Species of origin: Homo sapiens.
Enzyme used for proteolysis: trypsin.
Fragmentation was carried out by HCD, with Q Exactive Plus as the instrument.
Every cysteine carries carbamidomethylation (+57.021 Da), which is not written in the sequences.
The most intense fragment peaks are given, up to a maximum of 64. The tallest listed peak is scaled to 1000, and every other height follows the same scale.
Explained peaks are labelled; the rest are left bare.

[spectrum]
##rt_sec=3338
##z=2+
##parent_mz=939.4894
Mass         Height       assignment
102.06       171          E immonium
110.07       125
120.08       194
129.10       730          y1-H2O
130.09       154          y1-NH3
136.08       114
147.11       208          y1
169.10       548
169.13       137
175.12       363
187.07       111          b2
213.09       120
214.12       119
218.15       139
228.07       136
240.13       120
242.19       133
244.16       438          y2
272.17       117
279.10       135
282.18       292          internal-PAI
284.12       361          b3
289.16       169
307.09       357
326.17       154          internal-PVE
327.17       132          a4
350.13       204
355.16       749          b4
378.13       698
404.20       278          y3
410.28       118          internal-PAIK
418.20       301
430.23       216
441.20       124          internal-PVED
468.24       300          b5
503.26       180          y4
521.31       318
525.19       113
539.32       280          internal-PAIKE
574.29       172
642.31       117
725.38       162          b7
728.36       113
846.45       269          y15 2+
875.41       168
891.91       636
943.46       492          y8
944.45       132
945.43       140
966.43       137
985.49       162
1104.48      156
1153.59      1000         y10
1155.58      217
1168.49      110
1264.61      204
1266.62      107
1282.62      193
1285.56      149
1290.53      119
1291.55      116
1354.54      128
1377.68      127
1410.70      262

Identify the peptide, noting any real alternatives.
* ADPAIKEPLPVEDVCPK: 99%

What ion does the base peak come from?
Identity of m/z 1153.59: y10 - the last 10 residues (PLPVEDVCPK), charge 1+.

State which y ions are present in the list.
y1, y2, y3, y4, y8, y10 and y15.

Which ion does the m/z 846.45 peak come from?
You are looking at y15 2+ at m/z 846.45, which corresponds to the last 15 residues (PAIKEPLPVEDVCPK), charge 2+.

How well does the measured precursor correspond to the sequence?
Calculation gives m/z 939.4875, hence an error of +2.0 ppm.